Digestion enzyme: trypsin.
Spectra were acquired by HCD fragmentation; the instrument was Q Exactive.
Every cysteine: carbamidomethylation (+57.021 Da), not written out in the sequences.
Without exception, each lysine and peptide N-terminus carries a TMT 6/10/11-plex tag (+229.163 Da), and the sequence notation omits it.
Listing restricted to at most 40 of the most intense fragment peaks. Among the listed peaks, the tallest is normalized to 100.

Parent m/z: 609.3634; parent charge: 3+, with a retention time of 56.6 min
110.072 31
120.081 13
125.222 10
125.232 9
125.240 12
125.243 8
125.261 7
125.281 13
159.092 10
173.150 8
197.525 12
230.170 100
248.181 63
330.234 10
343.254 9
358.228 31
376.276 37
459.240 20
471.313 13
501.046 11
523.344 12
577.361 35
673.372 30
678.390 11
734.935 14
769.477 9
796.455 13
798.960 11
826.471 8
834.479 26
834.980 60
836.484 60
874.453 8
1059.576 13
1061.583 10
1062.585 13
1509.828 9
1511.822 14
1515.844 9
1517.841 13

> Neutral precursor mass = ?
1825.068 Da; that is (m/z − 1.00728) times 3.

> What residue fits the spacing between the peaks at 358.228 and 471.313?
Between the peaks lies a gap of 113.085, matching leucine or isoleucine (L/I), for which the residue mass is 113.084.

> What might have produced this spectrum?
QISDKWSFK (0.99)

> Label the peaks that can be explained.
376.276 y1, 523.344 y2, 796.455 y4, 577.361 y5++, 678.390 y7++, 734.935 y8++, 358.228 b1, 471.313 b2, 673.372 b4, 330.234 a1, 120.081 F immonium, 159.092 W immonium, 230.170 intact tag

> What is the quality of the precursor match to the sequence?
m/z calculated: 609.3642. Resulting error: -1.2 ppm.

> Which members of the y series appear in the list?
y1, y2, y4, y5, y7 and y8.

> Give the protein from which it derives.
Ureidopropionase, beta (UPB1, A0A8C5D7B5), residues 348 to 356.

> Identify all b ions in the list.
b1, b2 and b4.